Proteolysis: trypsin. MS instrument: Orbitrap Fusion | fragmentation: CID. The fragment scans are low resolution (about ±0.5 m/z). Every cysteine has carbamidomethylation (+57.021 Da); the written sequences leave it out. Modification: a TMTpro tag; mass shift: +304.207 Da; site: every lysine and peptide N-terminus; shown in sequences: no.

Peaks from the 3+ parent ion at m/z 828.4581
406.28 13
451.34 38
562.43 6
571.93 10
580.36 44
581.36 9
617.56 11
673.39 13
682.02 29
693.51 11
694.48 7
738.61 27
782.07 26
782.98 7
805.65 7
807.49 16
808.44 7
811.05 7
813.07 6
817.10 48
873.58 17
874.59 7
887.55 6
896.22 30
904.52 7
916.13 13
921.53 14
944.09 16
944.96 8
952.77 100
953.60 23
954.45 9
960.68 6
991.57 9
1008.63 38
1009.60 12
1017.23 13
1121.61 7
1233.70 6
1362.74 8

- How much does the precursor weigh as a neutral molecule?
  Using (m/z − 1.00728) × 3, the mass is 2482.352 Da.

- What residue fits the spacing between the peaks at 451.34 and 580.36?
  Observed 129.02, residue mass 129.04, matched to glutamate (E).

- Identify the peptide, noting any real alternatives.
  * TPAVSISCLELSNNLEK, 99%

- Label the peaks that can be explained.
  - y1, 451.34
- y2, 580.36
- y3, 693.51
- y4, 807.49
- y5, 921.53
- y6, 1008.63
- y7, 1121.61
- b1, 406.28
- b4, 673.39
- b6, 873.58
- b7, 960.68
- b9, 1233.70
- b9^2, 617.56
- b10, 1362.74
- b10^2, 682.02
- b11^2, 738.61
- b12^2, 782.07
- b14^2, 896.22
- b15^2, 952.77
- b16^2, 1017.23
- y2-H2O, 562.43
- y5-NH3, 904.52
- y2 M+1, 581.36
- y4 M+1, 808.44
- b6 M+1, 874.59
- y6 M+1, 1009.60